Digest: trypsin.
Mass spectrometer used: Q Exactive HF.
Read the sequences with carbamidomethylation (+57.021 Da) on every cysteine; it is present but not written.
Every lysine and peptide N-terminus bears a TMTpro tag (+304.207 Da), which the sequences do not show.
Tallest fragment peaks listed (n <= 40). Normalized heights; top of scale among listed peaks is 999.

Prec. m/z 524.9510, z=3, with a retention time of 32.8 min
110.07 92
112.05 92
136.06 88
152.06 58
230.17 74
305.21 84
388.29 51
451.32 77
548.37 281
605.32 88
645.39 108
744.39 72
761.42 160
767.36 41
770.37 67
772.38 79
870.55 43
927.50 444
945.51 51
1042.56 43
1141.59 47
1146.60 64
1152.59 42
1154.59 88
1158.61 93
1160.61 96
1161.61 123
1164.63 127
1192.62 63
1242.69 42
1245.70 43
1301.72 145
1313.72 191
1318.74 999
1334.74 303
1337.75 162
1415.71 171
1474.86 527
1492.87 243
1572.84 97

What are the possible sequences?
GAGDRPS(ph)PK [very high]

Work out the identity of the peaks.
{"927.50": "b7-H3PO4", "548.37": "y2", "761.42": "b5", "1572.84": "parent", "605.32": "b4", "305.21": "whole tag", "451.32": "y1", "744.39": "b5-NH3", "870.55": "y5-H3PO4"}

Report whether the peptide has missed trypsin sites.
No missed sites.

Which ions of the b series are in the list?
b4 and b5.

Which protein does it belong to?
ATPase family AAA domain-containing protein 3A (Atad3a, Q3KRE0), residues 35 to 43.

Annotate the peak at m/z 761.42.
m/z 761.42 corresponds to b5, i.e. the first 5 residues (GAGDR), charge 1+.